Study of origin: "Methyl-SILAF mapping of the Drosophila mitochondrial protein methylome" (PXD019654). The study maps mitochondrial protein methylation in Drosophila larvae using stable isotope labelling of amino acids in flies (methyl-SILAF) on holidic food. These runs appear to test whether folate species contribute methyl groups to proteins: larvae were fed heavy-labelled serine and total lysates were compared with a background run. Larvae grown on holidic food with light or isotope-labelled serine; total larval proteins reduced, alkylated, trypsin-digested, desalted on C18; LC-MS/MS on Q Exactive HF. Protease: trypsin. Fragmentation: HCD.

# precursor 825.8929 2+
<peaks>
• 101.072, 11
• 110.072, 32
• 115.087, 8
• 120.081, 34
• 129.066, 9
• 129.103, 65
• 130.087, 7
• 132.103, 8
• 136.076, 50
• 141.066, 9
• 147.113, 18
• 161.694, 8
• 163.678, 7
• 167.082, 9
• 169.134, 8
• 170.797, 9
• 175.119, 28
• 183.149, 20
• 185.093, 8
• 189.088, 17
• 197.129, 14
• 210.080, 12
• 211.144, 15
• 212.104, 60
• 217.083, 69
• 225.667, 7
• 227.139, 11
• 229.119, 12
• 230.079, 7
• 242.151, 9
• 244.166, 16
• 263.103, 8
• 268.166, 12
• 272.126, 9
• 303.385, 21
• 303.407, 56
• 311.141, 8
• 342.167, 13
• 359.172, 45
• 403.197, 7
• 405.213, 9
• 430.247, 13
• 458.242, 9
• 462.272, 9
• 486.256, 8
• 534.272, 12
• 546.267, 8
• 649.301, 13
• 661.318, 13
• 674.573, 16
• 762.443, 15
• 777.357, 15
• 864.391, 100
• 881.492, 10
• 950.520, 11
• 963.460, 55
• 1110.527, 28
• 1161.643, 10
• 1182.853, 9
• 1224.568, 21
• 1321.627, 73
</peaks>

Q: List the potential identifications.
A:
- SEIPNFVSQDVMER (confidence 99%)

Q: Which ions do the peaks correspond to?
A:
y1 175.119
y4 534.272
y5 649.301
y6 777.357
y7 864.391
y8 963.460
y9 1110.527
y10 1224.568
y11 1321.627
y11++ 661.318
b2 217.083
a2 189.088
internal PNF 359.172
internal PNFV 458.242
Imm-Q 101.072
Imm-F 120.081